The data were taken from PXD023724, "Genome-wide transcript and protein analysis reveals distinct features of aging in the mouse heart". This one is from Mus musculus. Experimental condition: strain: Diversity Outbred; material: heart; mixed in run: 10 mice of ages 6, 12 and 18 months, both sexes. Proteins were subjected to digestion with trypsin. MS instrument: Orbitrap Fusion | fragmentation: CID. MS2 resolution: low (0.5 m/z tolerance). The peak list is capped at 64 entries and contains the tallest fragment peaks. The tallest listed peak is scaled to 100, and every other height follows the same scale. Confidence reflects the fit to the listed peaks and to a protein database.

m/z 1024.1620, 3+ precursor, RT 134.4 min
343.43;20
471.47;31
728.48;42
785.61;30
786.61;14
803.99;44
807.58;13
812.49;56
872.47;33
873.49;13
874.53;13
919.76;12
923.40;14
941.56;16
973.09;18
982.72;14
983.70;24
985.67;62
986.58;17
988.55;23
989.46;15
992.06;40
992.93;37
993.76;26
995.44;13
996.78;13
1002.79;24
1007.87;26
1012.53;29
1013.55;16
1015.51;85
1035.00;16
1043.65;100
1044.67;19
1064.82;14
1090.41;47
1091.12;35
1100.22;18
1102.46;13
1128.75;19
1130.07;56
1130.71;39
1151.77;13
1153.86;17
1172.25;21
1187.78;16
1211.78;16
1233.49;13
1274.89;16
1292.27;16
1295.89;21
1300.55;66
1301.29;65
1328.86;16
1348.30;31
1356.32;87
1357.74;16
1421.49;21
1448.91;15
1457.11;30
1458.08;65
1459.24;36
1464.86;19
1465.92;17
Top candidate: (tmt)-IQPEDMFVC(cam)DINEQDISGPPASK(tmt), carrying a sodium ion in place of a proton (+21.982 Da) at an undetermined site (prob. 90%)
Protein match: Methylthioribulose-1-phosphate dehydratase (Apip, Q9WVQ5)
Location: 67-89
Protein's organism: Mus musculus
Neutral mass: 3069.464 Da
Peak labels: b15^2 (1043.65) | y21^2 (1300.55) | y8 (985.67) | b5 (812.49) | y18^2 (1130.07) | b7 (1090.41) | y13^2 (803.99) | y5 (728.48) | b16-H2O^2 (1091.12) | y7 (872.47) | b22^2 (1348.30) | b2 (471.47) | y6 (785.61) | b18^2 (1172.25) | b21-H2O^2 (1295.89) | b1 (343.43) | b10 (1464.86) | b16^2 (1100.22) | b10 13C (1465.92) | y8 13C (986.58) | y15^2 (941.56) | y19^2 (1187.78) | b19-H2O^2 or y10-NH3 (1211.78) | y6 13C (786.61) | y17^2 (1064.82) | y7 13C (873.49)